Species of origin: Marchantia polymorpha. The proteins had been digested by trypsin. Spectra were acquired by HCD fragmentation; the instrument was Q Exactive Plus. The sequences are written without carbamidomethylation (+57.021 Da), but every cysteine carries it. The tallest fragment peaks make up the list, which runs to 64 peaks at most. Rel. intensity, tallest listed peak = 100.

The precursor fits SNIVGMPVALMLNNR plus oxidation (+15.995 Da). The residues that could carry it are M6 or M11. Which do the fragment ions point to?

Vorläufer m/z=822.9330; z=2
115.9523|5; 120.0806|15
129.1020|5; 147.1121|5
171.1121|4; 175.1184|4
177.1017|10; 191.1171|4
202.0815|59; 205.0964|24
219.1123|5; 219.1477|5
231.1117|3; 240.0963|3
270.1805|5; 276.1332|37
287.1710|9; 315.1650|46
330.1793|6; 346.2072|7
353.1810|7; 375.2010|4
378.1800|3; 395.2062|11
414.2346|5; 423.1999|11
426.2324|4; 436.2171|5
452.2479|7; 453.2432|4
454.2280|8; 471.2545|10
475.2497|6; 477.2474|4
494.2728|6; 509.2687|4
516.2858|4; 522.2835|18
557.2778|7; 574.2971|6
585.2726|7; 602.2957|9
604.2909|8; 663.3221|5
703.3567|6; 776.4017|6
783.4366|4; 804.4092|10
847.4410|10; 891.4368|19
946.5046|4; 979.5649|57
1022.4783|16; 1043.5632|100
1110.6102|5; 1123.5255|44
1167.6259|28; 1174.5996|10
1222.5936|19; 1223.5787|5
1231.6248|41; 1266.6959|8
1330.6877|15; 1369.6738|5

The modification is on M11: SNIVGMPVALM[+15.9949]LNNR. The modification must be on M11, not on M6, to fit y9^2 at 522.2835, y7 at 847.4410 and y9 at 1043.5632.

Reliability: near certain
Explained peaks: 1043.56 is y9 | 202.08 is b2 | 979.56 is y9-CH4SO | 315.17 is b3 | 1231.62 is y11 | 1167.63 is y11-CH4SO | 522.28 is y9^2 | 1330.69 is y12 | 1174.60 is y10 | 847.44 is y7 | 471.25 is b5 | 602.30 is b6 | 287.17 is a3 | 1266.70 is y12-CH4SO | 454.23 is b5-NH3 | 585.27 is b6-NH3 | 574.30 is a6 | 776.40 is y6 | 1110.61 is y10-CH4SO | 414.23 is b4 | 663.32 is y5 | 270.18 is int IVG | 946.50 is y8 | 175.12 is y1 | 171.11 is int VA | 516.29 is y4 | 453.24 is b5-H2O
Probably mixed in: GFAFVTMSTVEEAQK, 2+, precursor 822.90. Ions: 147.11 is y1 | 205.10 is b2 | 276.13 is b3 | 346.21 is y3 | 423.20 is b4 | 475.25 is y4 | 604.29 is y5 | 703.36 is y6 | 804.41 is y7 | 891.44 is y8 | 1022.48 is y9 | 1123.53 is y10 | 1222.59 is y11